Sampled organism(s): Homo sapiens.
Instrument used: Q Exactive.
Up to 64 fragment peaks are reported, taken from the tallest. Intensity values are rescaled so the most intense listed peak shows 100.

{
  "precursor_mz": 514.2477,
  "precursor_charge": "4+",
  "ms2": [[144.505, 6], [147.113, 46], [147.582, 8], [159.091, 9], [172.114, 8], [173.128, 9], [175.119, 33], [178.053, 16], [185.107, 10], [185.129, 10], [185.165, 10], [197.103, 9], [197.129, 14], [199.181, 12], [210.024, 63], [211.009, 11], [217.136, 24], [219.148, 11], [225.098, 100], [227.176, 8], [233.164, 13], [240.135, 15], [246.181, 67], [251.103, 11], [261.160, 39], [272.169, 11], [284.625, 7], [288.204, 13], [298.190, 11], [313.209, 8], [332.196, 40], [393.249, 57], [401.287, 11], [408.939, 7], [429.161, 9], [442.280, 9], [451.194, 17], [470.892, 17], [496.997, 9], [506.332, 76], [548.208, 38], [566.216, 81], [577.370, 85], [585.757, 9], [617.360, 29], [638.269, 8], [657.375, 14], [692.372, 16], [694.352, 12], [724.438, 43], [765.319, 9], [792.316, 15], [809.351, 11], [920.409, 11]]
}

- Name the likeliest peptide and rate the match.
  HSPEDPEKYSC(+57.02)FALFVK 0.99

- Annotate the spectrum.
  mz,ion
147.11,y1
185.13,internal-AL
197.10,a2
197.13,y3++
225.10,b2
233.16,internal-LF-CO
246.18,y2
251.10,internal-YS
261.16,internal-LF
332.20,internal-FAL
393.25,y3
429.16,internal-SPED
451.19,b4
506.33,y4
548.21,b5-H2O
566.22,b5
577.37,y5
585.76,b10++
724.44,y6
765.32,internal-PEKYSC(+57.02)
792.32,b7
920.41,b8

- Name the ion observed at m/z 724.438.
  The m/z 724.438 peak is y6, meaning the last 6 residues (FALFVK), charge 1+.